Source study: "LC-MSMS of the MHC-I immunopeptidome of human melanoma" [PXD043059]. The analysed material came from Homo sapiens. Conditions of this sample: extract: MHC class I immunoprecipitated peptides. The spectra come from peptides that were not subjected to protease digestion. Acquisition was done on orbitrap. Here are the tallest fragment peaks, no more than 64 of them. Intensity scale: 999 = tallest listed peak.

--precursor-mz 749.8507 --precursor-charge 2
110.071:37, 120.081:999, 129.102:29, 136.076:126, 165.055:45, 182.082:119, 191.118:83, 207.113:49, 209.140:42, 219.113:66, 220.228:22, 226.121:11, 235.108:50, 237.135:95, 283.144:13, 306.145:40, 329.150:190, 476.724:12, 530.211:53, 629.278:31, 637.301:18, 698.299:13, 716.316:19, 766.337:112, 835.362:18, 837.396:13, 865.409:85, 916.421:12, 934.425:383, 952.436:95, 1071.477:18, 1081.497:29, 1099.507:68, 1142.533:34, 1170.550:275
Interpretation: HVPSSEEVSFAFY 99%
Mods: none; Monoisotopic mass: 1497.6776 Da; Source protein: Proteasome activator complex subunit 4 (PSME4, Q14997); Organism: Homo sapiens; Precursor neutral mass: 1497.687 Da; Order not shown by the fragments: H1-V2, P3-E6
Fragment ions:
- 182.082: y(1) +Y
- 329.150: y(2) +F
- 237.135: b(2) +HV
- 637.301: b(6)
- 766.337: b(7) +E
- 865.409: b(8) +V
- 952.436: b(9) +S
- 476.724: b(9)++
- 1099.507: b(10) +F
- 1170.550: b(11) +A
- 934.425: b(9)-H2O
- 1081.497: b(10)-H2O
- 209.140: a(2)
- 191.118: internal FA-CO
- 207.113: internal SF-CO
- 219.113: internal FA
- 235.108: internal SF
- 306.145: internal SFA
- 530.211: internal PSSEE
- 629.278: internal PSSEEV
- 110.071: H immonium
- 120.081: F immonium
- 136.076: Y immonium